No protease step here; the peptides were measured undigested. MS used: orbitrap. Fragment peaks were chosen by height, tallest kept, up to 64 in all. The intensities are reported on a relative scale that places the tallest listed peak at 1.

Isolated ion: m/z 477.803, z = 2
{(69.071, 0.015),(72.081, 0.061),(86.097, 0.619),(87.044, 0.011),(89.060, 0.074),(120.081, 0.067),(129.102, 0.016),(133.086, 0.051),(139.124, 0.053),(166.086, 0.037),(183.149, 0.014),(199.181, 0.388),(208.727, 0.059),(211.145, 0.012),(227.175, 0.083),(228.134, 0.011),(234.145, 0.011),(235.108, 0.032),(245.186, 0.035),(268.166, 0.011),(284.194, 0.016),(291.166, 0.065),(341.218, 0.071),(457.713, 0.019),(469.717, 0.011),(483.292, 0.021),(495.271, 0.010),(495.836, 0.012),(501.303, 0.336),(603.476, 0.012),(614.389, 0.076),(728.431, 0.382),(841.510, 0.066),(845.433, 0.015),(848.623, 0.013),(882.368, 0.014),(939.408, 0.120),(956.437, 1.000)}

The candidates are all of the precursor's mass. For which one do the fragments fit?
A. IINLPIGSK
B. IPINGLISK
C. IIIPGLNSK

A - IINLPIGSK.

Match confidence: almost certain, 99%
Peak annotations:
- 86.10: imm L/I
- 129.10: y1-H2O+
- 183.15: internal-LP-CO
- 199.18: a2+
- 211.15: internal-LP
- 227.18: b2+
- 228.13: internal-IN
- 234.15: y2+
- 268.17: internal-PIG
- 291.17: y3+
- 341.22: b3+
- 483.29: y5-H2O+
- 501.30: y5+
- 614.39: y6+
- 728.43: y7+
- 841.51: y8+